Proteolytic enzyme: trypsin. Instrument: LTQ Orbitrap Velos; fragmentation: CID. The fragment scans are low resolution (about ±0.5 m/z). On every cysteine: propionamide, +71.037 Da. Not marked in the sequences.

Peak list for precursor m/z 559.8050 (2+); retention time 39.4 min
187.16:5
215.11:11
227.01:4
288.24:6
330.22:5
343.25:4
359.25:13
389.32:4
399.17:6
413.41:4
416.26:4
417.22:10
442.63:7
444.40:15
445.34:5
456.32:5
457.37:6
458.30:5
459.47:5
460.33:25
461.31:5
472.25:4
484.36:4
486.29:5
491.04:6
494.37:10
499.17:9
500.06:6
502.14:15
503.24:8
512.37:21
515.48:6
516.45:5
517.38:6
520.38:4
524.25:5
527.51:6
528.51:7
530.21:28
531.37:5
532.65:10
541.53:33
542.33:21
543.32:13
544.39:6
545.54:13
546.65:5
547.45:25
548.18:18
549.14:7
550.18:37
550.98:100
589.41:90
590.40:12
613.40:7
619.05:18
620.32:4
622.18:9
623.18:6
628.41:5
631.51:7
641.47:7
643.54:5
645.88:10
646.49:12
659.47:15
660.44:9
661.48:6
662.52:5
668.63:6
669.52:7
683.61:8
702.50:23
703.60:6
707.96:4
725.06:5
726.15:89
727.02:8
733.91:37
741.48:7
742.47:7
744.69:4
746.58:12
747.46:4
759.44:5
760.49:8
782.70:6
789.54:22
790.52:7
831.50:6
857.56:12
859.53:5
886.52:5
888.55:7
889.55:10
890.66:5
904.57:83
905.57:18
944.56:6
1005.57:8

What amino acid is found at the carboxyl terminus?
R (arginine).

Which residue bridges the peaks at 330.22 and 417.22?
The residue mass of serine (S) is 87.03, which matches the gap of 87.00.

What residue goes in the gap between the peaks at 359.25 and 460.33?
Measured gap 101.08 versus residue mass 101.05: a match to threonine (T).

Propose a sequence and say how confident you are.
LTDSIETALR (very strong)

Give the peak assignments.
m/z 187.16: a(2)
m/z 215.11: b(2)
m/z 288.24: y(2)
m/z 330.22: b(3)
m/z 359.25: y(3)
m/z 389.32: a(4)
m/z 399.17: b(4)-H2O
m/z 417.22: b(4)
m/z 460.33: y(4)
m/z 461.31: y(4) iso1
m/z 512.37: b(5)-H2O
m/z 530.21: b(5)
m/z 531.37: b(5) iso1
m/z 550.98: precursor-H2O++
m/z 589.41: y(5)
m/z 590.40: y(5) iso1
m/z 641.47: b(6)-H2O
m/z 659.47: b(6)
m/z 702.50: y(6)
m/z 703.60: y(6) iso1
m/z 742.47: b(7)-H2O
m/z 760.49: b(7)
m/z 789.54: y(7)
m/z 790.52: y(7) iso1
m/z 831.50: b(8)
m/z 886.52: y(8)-H2O
m/z 904.57: y(8)
m/z 905.57: y(8) iso1
m/z 944.56: b(9)
m/z 1005.57: y(9)

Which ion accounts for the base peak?
m/z 550.98, ion precursor-H2O++, the whole peptide after loss of water.